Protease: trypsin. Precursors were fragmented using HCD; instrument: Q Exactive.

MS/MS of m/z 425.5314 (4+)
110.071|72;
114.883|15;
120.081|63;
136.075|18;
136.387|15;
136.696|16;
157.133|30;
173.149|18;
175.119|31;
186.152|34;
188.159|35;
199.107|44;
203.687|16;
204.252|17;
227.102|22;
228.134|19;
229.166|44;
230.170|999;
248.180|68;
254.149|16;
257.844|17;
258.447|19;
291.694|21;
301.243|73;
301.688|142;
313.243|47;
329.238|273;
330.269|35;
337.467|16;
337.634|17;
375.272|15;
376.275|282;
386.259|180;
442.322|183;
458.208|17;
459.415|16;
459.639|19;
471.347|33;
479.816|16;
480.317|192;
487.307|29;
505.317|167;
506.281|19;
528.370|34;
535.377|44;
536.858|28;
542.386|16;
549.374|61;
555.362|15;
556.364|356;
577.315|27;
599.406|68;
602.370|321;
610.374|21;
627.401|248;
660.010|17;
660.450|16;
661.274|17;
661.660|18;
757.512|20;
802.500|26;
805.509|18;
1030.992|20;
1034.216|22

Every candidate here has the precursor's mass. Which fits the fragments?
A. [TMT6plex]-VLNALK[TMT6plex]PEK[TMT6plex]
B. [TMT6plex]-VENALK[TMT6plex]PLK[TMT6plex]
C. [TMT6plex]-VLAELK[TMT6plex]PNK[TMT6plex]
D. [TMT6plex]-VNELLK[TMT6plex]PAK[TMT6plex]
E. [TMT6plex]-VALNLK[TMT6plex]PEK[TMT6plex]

A, i.e. [TMT6plex]-VLNALK[TMT6plex]PEK[TMT6plex].

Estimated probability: 0.99
Ions assigned:
ion	m/z
internal PE-CO	199.107
internal PE	227.102
internal LN	228.134
intact tag	230.170
a1	301.243
y3^2+	301.688
b1	329.238
y1	376.275
b2	442.322
internal LK[TMT6plex]	471.347
y4^2+	480.317
y2-H2O	487.307
y2	505.317
a3	528.370
y5^2+	536.858
internal ALK[TMT6plex]	542.386
b6^2+	549.374
b3	556.364
a4	599.406
y3	602.370
b4-NH3	610.374
b4	627.401